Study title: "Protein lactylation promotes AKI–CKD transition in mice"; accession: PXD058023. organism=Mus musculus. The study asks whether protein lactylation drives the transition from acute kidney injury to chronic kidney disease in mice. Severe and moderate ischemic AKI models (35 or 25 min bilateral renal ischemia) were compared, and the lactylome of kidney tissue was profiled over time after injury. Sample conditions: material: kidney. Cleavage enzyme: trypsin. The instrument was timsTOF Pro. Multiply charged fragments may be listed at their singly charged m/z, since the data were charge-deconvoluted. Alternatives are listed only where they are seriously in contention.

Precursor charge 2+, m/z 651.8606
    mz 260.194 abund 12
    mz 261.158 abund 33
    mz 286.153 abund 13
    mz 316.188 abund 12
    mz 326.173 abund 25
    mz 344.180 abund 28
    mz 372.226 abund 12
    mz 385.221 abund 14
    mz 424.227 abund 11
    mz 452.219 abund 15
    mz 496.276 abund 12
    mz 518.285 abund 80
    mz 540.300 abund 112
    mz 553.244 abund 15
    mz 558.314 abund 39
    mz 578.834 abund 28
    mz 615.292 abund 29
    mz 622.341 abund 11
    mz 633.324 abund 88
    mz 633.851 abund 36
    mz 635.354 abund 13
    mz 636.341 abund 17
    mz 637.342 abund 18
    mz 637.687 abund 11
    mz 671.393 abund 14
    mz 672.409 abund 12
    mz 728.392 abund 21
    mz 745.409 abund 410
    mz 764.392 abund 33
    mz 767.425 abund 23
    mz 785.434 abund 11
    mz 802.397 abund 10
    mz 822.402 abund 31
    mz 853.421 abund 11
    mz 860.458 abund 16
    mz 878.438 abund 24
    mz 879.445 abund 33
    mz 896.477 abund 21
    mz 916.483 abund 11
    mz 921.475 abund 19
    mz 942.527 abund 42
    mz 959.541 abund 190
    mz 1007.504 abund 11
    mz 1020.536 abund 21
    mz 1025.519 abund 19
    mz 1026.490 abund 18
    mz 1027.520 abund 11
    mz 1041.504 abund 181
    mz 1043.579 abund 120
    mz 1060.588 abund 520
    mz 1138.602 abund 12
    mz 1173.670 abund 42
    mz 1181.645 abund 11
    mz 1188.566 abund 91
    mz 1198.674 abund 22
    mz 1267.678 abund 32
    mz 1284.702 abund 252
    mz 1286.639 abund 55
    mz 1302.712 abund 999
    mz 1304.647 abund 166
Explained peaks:
| m/z | ion |
|---|---|
| 260.19 | y2 +LK |
| 518.29 | y4 +EE |
| 745.41 | y6 +LN |
| 959.54 | y7 +K[+86.0368] |
| 1060.59 | y8 +T |
| 1173.67 | y9 +I |
| 344.18 | b3 +EIT |
| 558.31 | b4 +K[+86.0368] |
| 671.39 | b5 +L |
| 785.43 | b6 +N |
| 615.29 | y5-NH3 |
| 728.39 | y6-NH3 |
| 942.53 | y7-NH3 |
| 1043.58 | y8-NH3 |
| 578.83 | y9-NH3^2+ |
| 326.17 | b3-H2O |
| 540.30 | b4-H2O |
| 767.43 | b6-H2O |
| 896.48 | b7-H2O |
| 1025.52 | b8-H2O |
| 1026.49 | b8-NH3 |
| 1138.60 | b9-H2O |
| 316.19 | a3 |
| 1302.71 | precursor |
Top hit: EITK[+86.0368]LNEELK
Match confidence: 90%
Chemical formula: C57H99N13O21 | Calculated monoisotopic mass: 1301.7078 Da | Share of listed intensity explained: 67% | Backbone bonds with an ion: 7 of 9 | Protein: Early endosome antigen 1 (Eea1, Q8BL66)